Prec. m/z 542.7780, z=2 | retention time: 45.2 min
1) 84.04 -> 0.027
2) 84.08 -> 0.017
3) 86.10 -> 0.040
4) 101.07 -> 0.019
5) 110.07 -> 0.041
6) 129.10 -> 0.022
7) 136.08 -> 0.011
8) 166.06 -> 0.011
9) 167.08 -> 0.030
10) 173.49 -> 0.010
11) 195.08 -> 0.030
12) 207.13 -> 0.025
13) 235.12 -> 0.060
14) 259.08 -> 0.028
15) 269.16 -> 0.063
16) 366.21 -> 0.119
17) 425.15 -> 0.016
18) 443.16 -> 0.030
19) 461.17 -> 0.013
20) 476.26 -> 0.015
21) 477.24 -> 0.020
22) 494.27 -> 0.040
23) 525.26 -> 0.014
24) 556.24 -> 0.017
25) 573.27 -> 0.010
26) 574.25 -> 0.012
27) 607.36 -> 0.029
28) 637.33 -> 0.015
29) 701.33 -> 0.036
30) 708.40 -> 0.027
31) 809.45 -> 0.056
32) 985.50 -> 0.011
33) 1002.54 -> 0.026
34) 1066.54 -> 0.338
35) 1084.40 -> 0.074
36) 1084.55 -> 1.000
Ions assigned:
- immonium Q-NH3, 84.04
- immonium L/I, 86.10
- a1, 101.07
- immonium H, 110.07
- b2-NH3, 259.08
- y2, 269.16
- y3, 366.21
- b4-NH3, 461.17
- y4-H2O, 476.26
- y4-NH3, 477.24
- y4, 494.27
- b5-H2O, 573.27
- b5-NH3, 574.25
- y5, 607.36
- b6-H2O, 701.33
- y6, 708.40
- y7, 809.45
- p, 1084.55
Sequence: QM[+15.9949]TTLQPHL
Confidence in the match: firm
Modifications: oxidation on M2; Formula: C46H77N13O15S; Monoisotopic mass: 1083.5383 Da; Error: +2.9 ppm; Share of listed intensity explained: 68%; Bond coverage: 6 of 8; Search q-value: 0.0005; From protein: Structure-specific endonuclease subunit EME1 (EME1, Q96AY2); Species: Homo sapiens; Measured neutral mass: 1083.541 Da; Stretches of unproven order: Q1-M2, H8-L9

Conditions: Organism of origin: Homo sapiens. Recorded for this sample: run type: fraction series; strain: SK-N-MC expressing HLA-A*02:01; material: cells; health: Ewing sarcoma; treatment: untreated; extract: HLA class I peptides (bb7.2 immunoprecipitation); fraction: 9. The peptides were not produced by a protease digestion step. These spectra were measured on Orbitrap Fusion.